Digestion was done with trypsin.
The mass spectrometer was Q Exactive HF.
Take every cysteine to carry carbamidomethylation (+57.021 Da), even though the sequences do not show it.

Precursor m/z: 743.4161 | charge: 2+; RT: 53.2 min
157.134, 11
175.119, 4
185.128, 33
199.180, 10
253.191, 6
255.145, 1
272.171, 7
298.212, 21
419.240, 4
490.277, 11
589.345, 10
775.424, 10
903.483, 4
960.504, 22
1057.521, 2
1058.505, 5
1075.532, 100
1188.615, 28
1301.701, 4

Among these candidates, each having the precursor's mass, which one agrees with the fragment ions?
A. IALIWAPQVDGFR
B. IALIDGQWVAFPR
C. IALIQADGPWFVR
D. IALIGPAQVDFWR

B, that is, IALIDGQWVAFPR. Matched b and y ion counts: 6 for A, 13 for B, 6 for C and 6 for D.

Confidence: 99%
Marked peaks: [(1075.532, "y9+"), (185.128, "b2+"), (1188.615, "y10+"), (960.504, "y8+"), (298.212, "b3+"), (157.134, "a2+"), (490.277, "y4+"), (775.424, "y6+"), (589.345, "y5+"), (272.171, "y2+"), (1058.505, "y9-NH3+"), (1301.701, "y11+"), (419.240, "y3+"), (175.119, "y1+"), (903.483, "y7+"), (1057.521, "y9-H2O+"), (255.145, "y2-NH3+")]